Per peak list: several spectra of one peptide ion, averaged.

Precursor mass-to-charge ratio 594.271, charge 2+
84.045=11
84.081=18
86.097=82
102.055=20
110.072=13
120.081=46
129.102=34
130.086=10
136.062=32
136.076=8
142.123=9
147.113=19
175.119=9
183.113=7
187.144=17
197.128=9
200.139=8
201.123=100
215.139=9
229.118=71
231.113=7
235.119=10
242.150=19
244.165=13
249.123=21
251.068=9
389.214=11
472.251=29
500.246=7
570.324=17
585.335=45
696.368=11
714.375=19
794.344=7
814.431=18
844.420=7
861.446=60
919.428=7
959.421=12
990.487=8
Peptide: VEFEIT[Phospho]NGAK 0.99
Mods: phosphorylation on T6
Formula: C49H79N12O20P
Calculated monoisotopic mass: 1186.5271 Da
Share of listed intensity explained: 70%
Bonds covered: 3 of 9
Source protein: Cold shock-like protein CspE (cspE, P0A972)
Organism: Escherichia coli
Peak annotations:
84.045=11 "immonium E-H2O"
84.081=18 "immonium K-NH3"
86.097=82 "immonium L/I"
102.055=20 "immonium E"
110.072=13 "none"
120.081=46 "immonium F"
129.102=34 "y1-H2O"
130.086=10 "y1-NH3"
136.062=32 "none"
136.076=8 "none"
142.123=9 "none"
147.113=19 "y1"
175.119=9 "none"
183.113=7 "none"
187.144=17 "none"
197.128=9 "none"
200.139=8 "y2-H2O"
201.123=100 "a2"
215.139=9 "none"
229.118=71 "b2"
231.113=7 "none"
235.119=10 "none"
242.150=19 "none"
244.165=13 "none"
249.123=21 "none"
251.068=9 "none"
389.214=11 "y4"
472.251=29 "y5-H3PO4"
500.246=7 "none"
570.324=17 "none"
585.335=45 "y6-H3PO4"
696.368=11 "none"
714.375=19 "y7-H3PO4"
794.344=7 "y7-H2O"
814.431=18 "none"
844.420=7 "none"
861.446=60 "y8-H3PO4"
919.428=7 "none"
959.421=12 "y8"
990.487=8 "y9-H3PO4"

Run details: The analysed material came from Escherichia coli. The fragmentation method was HCD.